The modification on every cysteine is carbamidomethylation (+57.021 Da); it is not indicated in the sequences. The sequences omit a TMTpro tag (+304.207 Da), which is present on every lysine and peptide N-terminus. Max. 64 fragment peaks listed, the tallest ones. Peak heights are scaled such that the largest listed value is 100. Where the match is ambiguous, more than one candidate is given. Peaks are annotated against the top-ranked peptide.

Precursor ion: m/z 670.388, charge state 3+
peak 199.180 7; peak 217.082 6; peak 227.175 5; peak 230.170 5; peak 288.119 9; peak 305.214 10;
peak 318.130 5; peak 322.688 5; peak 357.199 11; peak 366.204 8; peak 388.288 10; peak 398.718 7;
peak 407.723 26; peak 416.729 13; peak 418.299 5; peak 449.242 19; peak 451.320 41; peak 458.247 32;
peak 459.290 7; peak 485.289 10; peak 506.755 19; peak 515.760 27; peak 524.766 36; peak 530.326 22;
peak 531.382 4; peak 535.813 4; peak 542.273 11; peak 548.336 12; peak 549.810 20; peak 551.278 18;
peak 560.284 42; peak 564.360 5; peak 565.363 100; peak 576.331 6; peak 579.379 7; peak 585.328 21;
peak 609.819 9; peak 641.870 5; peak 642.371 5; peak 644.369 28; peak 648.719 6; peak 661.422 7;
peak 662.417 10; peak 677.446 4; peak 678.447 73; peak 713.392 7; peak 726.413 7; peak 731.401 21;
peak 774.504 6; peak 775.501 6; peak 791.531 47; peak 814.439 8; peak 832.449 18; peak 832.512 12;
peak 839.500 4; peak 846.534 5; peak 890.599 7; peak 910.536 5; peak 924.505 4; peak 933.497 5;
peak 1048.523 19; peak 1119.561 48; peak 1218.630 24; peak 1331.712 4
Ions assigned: y1 +K = 451.320, y2 +N = 565.363, y3 +L = 678.447, y4 +L = 791.531, y5 +V = 890.599, b2 +PG = 459.290, b3 +A = 530.326, b4 +N = 644.369, b5 +S = 731.401, b6 +T = 832.449, b7 +T = 933.497, b8 +D = 1048.523, b9 +A = 1119.561, b10 +V = 1218.630, b11 +L = 1331.712, y2-NH3 = 548.336, y3-NH3 = 661.422, y4-NH3 = 774.504, b5-H2O = 713.392, b6-H2O = 814.439, internal-LL-CO = 199.180, internal-TD = 217.082, internal-LL = 227.175, internal-TDA = 288.119, internal-TTD = 318.130, whole tag = 305.214
Peptide call: PGANSTTDAVLLNK (confident)
Mods: only the fixed ones | Backbone bonds with an ion: 12 of 13 | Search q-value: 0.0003 | From protein: Inositol 1,4,5-trisphosphate-gated calcium channel ITPR1 (Itpr1, P11881) | Location: 78-91 | Taxon: Mus musculus | Observed mass: 2008.142 Da

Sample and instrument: The sample derives from Mus musculus. Sample conditions: extract: streptavidin-enriched biotinylated proteins; fraction: fraction 6. Proteins were proteolysed with trypsin. Dissociation method: HCD.